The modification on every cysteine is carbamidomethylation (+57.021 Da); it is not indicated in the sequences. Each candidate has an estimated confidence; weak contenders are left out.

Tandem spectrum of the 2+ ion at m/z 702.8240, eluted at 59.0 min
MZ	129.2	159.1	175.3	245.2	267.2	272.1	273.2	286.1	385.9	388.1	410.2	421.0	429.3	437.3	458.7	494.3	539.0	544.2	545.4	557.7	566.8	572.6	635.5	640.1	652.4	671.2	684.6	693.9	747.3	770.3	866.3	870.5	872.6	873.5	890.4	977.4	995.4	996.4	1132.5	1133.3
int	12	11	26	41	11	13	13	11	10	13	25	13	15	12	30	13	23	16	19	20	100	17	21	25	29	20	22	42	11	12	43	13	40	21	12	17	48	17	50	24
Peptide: [Delta:H(2)C(2)]-VFHETLQCCGK [85%]
Precursor mass error: +0.6 ppm; Explained intensity: 47%; Neutral mass: 1403.633 Da; Order taken from the database: V1-F2, T5-K11
Fragment matches: {"y9²⁺": 566.8, "y9": 1132.5, "y8": 995.4, "y7": 866.3, "precursor-H2O²⁺": 693.9, "a2": 245.2, "b3": 410.2, "y9+i": 1133.3, "y9-H2O²⁺": 557.7, "y8+i": 996.4, "y8-H2O": 977.4, "b2": 273.2}

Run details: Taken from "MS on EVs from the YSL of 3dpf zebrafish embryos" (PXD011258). The sample under study is from Danio rerio. Experimental condition: material: extracellular vesicles. The proteins underwent trypsin digestion. Which instrument and fragmentation? LTQ Orbitrap and HCD. The fragment scans are low resolution (about ±0.5 m/z).